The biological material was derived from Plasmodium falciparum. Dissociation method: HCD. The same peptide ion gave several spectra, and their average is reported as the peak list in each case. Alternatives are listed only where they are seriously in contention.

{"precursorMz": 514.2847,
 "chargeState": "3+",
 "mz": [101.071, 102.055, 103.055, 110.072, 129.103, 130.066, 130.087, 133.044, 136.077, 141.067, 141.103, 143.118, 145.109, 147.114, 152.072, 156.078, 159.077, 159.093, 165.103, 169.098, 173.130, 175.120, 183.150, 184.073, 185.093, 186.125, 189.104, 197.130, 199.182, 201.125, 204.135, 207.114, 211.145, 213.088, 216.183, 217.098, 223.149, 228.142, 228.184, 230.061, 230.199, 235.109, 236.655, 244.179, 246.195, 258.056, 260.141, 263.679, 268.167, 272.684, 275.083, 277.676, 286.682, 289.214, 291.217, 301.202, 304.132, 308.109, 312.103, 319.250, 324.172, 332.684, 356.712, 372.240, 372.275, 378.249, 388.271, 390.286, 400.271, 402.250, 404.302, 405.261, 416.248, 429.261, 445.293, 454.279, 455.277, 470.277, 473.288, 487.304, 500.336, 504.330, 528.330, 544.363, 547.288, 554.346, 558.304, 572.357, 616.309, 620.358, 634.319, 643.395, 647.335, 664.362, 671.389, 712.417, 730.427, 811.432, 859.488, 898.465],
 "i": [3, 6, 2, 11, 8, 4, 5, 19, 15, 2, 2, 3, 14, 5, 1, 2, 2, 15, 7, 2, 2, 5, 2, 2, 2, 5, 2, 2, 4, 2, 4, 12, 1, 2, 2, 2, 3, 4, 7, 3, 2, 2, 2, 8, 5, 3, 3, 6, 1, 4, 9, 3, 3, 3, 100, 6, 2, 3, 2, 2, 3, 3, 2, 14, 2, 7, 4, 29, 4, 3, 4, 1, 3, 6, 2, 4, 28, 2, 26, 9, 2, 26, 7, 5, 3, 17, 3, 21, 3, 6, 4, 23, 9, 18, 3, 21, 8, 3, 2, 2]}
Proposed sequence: [iTRAQ4plex]-VQTVASFC[Carbamidomethyl]NVK[iTRAQ4plex]
Reliability: very high, 99%
Modifications: an iTRAQ 4-plex tag on the N-terminus, carbamidomethylation on C8 and an iTRAQ 4-plex tag on K11 | Backbone bonds with an ion: 10 of 10
Annotation: imm. Q (101.071), imm. C(cam) (133.044), int(AS-H2O) (141.067), intact tag (145.109), int(AS) (159.077), int(TV-CO) (173.130), int(TV) (201.125), int(SF-CO) (207.114), a_1 (216.183), int(SF-H2O) (217.098), int(SF) (235.109), b_1 (244.179), int(C[Carbamidomethyl]N) (275.083), y_1 (291.217), int(FC[Carbamidomethyl]) (308.109), y_4-NH3++ (324.172), y_4++ (332.684), b_2 (372.240), y_2-H2O (372.275), y_2 (390.286), a_3 (445.293), b_3-H2O (455.277), b_3 (473.288), y_3-NH3 (487.304), y_3 (504.330), a_4 (544.363), b_4-H2O (554.346), b_4 (572.357), b_5 (643.395), y_4-NH3 (647.335), y_4 (664.362), b_6-H2O (712.417), b_6 (730.427), y_5 (811.432), b_7-H2O (859.488), y_6 (898.465)